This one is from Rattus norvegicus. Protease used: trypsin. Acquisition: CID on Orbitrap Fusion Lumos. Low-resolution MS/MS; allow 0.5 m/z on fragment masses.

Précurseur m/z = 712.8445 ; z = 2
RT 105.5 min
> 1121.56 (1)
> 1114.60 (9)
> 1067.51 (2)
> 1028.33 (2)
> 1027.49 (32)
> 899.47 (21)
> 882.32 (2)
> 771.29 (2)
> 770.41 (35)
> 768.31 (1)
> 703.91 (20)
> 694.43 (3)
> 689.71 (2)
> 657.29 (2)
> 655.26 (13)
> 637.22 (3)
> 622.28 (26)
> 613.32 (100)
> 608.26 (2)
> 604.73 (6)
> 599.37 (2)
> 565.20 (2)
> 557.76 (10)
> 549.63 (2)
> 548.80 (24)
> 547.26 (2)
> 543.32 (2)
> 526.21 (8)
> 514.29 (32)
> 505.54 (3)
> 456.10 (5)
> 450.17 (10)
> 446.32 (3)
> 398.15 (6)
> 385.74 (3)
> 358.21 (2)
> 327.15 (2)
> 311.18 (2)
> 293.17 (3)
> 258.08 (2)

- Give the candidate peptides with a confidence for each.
  1) [+229.1629]-QANNIEQSEY [very strong]

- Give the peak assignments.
  293.17 is y2-H2O, 311.18 is y2, 358.21 is b1, 398.15 is y3, 543.32 is b3, 637.22 is y5-H2O, 655.26 is y5, 657.29 is b4, 703.91 is precursor-H2O²⁺, 770.41 is b5, 771.29 is b5 iso1, 899.47 is b6, 1027.49 is b7, 1028.33 is b7 iso1, 1114.60 is b8

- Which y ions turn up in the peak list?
  y2, y3 and y5.

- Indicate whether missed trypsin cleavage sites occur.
  It has none.

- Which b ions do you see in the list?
  b1, b3, b4, b5, b6, b7 and b8.